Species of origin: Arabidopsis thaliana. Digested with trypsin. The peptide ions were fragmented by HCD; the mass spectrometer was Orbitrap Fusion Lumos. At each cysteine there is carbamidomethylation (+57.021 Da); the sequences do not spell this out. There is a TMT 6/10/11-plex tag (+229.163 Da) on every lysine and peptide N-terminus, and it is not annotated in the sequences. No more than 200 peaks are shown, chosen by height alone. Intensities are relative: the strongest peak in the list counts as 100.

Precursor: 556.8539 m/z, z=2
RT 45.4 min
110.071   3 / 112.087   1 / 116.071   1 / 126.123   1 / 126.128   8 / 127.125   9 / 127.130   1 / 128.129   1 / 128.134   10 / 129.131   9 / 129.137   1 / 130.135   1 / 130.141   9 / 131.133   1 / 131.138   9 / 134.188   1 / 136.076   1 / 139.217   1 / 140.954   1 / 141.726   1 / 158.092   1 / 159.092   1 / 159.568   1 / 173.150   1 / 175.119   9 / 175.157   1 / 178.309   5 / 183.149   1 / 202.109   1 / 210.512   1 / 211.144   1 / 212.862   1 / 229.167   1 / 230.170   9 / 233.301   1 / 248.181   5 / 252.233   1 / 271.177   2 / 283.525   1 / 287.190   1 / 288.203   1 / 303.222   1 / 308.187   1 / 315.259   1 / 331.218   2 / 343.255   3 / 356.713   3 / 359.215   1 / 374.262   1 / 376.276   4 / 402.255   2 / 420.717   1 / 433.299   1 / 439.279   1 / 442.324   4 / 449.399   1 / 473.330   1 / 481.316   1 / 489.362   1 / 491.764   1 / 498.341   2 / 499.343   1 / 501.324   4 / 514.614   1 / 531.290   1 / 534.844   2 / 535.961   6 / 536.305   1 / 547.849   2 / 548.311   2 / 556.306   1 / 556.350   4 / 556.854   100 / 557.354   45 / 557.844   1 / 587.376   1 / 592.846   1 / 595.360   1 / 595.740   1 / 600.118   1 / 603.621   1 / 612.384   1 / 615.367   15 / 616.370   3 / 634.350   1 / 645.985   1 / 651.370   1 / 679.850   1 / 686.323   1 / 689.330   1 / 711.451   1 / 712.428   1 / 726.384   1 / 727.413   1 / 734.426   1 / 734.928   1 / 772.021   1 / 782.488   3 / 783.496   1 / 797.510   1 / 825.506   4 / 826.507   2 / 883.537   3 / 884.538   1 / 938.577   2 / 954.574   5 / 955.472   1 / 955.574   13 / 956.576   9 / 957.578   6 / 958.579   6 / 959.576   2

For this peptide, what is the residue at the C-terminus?
Arginine, i.e. R.

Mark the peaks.
112.09 → imm R-NH3
126.12 → reporter
126.13 → reporter
127.13 → reporter
127.13 → reporter
128.13 → reporter
128.13 → reporter
129.13 → reporter
129.14 → reporter
130.14 → reporter
130.14 → reporter
131.13 → reporter
131.14 → reporter
158.09 → y1-NH3
175.12 → y1
230.17 → whole tag
271.18 → y2-NH3
288.20 → y2
303.22 → a1
331.22 → b1
374.26 → a2
402.26 → b2
473.33 → a3
481.32 → y4-NH3
498.34 → y4
499.34 → y4+i
501.32 → b3
547.85 → precursor-H2O^2
556.85 → precursor^2
557.35 → precursor^2+i
595.36 → y5-NH3
612.38 → y5
615.37 → b4
616.37 → b4+i
711.45 → y6
782.49 → y7
783.50 → y7+i
797.51 → a6
825.51 → b6
826.51 → b6+i

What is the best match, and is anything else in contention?
1. TAVNPLLR, secure, 99%